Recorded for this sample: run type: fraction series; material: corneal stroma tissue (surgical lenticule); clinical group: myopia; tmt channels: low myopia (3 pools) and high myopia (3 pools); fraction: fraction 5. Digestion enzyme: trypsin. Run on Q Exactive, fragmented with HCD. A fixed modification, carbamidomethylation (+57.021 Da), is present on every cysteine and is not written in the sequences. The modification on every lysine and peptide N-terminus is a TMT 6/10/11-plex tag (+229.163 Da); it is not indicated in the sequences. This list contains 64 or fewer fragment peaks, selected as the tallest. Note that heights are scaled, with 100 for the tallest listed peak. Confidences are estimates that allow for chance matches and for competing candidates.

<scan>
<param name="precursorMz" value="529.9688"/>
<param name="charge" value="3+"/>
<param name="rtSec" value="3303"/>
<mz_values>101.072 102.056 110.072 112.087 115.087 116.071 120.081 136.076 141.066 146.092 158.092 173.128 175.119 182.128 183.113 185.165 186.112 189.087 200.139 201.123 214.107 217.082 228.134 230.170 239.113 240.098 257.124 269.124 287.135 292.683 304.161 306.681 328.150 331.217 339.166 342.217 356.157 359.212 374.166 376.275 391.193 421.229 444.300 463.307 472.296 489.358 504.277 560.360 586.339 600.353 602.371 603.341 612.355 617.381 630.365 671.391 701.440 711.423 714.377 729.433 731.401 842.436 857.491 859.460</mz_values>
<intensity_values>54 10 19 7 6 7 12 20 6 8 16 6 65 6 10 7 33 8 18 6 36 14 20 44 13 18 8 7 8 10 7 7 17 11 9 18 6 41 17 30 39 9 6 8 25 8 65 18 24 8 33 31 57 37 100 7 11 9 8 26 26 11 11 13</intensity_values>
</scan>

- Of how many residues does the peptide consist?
  12 amino acid residues.

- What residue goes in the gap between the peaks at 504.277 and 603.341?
  They sit 99.064 apart, and that matches valine (V) (residue mass 99.068).

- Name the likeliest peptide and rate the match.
  * Q[+0.9840]LGTVQQVISER (prob. 0.99)

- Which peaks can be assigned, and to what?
  * 101.072 = immonium Q
* 102.056 = immonium E
* 112.087 = immonium R-NH3
* 158.092 = y1-NH3
* 173.128 = int TV-CO
* 175.119 = y1
* 183.113 = int TV-H2O
* 189.087 = int SE-CO
* 200.139 = int VQ-CO
* 201.123 = int TV
* 217.082 = int SE
* 228.134 = int VQ
* 230.170 = tag ion
* 257.124 = int QQ
* 287.135 = y2-NH3
* 304.161 = y2
* 331.217 = a1
* 359.212 = b1
* 374.166 = y3-NH3
* 391.193 = y3
* 421.229 = y7-H2O^2+
* 444.300 = a2
* 472.296 = b2
* 504.277 = y4
* 602.371 = a4
* 603.341 = y5
* 612.355 = b4-H2O
* 630.365 = b4
* 701.440 = a5
* 711.423 = b5-H2O
* 714.377 = y6-NH3
* 729.433 = b5
* 731.401 = y6
* 842.436 = y7-NH3
* 857.491 = b6
* 859.460 = y7

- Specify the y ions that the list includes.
  y1, y2, y3, y4, y5, y6 and y7.

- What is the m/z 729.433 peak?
  m/z 729.433: b5, the first 5 residues (QLGTV), charge 1+.